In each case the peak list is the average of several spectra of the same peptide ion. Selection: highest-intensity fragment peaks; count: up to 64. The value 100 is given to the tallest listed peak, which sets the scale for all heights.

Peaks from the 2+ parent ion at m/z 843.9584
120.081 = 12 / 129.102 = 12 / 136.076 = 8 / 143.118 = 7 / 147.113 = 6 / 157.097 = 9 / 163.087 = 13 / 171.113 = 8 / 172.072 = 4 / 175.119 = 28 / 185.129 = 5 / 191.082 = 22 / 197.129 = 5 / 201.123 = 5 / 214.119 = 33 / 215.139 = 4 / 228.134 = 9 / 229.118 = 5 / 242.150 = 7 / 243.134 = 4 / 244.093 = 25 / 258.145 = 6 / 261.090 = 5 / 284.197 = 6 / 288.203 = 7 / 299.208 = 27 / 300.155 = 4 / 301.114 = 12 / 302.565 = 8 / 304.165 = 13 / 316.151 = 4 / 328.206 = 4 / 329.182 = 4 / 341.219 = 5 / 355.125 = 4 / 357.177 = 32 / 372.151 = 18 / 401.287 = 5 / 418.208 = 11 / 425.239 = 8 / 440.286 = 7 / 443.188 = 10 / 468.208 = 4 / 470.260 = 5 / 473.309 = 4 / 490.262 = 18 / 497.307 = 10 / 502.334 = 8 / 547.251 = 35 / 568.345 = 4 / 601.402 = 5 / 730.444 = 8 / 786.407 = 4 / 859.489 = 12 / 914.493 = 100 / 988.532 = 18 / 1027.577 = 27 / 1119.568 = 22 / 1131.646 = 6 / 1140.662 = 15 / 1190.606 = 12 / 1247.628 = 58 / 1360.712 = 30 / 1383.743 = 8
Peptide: (carb)-IGIIGAMEEEVTLLR (almost certain)
Mods: carbamylation on the N-terminus
Elemental formula: C73H127N19O24S
Calculated monoisotopic mass: 1685.9022 Da
Peaks accounted for: a1+ 129.10, b1+ 157.10, y1+ 175.12, b2+ 214.12, IGA internal 242.15, GII internal 284.20, y2+ 288.20, a3+ 299.21, GIIG internal 341.22, y3+ 401.29, b4+ 440.29, b5+ 497.31, y4+ 502.33, b6+ 568.35, y5+ 601.40, y6+ 730.44, y7+ 859.49, y8+ 988.53, y9+ 1119.57, y10+ 1190.61, y11+ 1247.63, y12+ 1360.71

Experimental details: Sample species: Escherichia coli. Peptide fragmentation: HCD.